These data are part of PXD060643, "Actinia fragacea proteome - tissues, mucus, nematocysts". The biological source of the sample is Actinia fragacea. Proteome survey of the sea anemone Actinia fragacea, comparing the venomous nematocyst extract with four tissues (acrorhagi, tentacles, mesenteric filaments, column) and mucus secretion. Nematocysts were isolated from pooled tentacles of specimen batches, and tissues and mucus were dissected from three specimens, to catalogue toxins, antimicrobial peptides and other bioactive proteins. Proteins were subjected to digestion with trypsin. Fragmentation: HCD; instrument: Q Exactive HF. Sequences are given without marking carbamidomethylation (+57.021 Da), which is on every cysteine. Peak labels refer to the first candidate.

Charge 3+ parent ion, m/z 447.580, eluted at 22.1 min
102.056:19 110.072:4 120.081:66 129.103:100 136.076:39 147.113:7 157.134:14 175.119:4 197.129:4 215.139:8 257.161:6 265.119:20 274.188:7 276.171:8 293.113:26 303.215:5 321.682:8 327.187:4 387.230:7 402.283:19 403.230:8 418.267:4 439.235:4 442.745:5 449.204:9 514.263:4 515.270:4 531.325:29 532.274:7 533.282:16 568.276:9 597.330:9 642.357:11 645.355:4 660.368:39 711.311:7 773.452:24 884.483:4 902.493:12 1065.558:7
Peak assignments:
ion	m/z
y1 +K	147.113
y2 +R	303.215
y3 +V	402.283
y4 +E	531.325
y5 +E	660.368
y6 +I	773.452
y6²⁺	387.230
y7 +E	902.493
y8 +Y	1065.558
y8²⁺	533.282
y9²⁺ +K	597.330
b2 +FK	276.171
b3 +Y	439.235
b4 +E	568.276
y1-H2O	129.103
y4-H2O²⁺	257.161
y5-H2O	642.357
y5-H2O²⁺	321.682
y7-H2O	884.483
y7-H2O²⁺	442.745
YE-CO internal	265.119
YE internal	293.113
EEVR internal	514.263
E immonium	102.056
F immonium	120.081
Y immonium	136.076
Likeliest peptide: FKYEIEEVRK
How sure: firm, 99%
Other candidates: nothing close
Molecular formula: C62H97N15O18 | Calculated monoisotopic mass: 1339.7136 Da | Backbone bonds with an ion: 9 of 9 | Residues whose order the peaks leave open: none